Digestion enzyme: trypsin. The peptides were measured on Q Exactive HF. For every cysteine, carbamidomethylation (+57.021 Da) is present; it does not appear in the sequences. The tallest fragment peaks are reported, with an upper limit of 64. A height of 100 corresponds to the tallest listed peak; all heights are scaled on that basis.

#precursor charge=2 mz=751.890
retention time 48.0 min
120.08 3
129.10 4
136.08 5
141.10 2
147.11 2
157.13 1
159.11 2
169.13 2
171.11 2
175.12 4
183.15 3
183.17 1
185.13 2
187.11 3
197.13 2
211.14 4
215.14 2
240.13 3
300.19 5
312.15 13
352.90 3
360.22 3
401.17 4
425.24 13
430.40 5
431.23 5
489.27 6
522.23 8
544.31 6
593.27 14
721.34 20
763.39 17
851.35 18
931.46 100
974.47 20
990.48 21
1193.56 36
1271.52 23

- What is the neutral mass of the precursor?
  Mass (neutral) 1501.765 Da, computed as (m/z − 1.00728) × 2.

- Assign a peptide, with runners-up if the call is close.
  LPVDFPAAVASGCAK - very strong, 99%

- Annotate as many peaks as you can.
  120.08: imm F | 129.10: y1-H2O | 147.11: y1 | 169.13: int(PV-CO) | 171.11: int(AV) | 183.15: a2 | 197.13: int(PV) | 211.14: b2 | 240.13: int(PAA) | 312.15: int(PVD) | 425.24: b4 | 522.23: y5 | 593.27: y6 | 763.39: y8 | 931.46: y10 | 1193.56: y12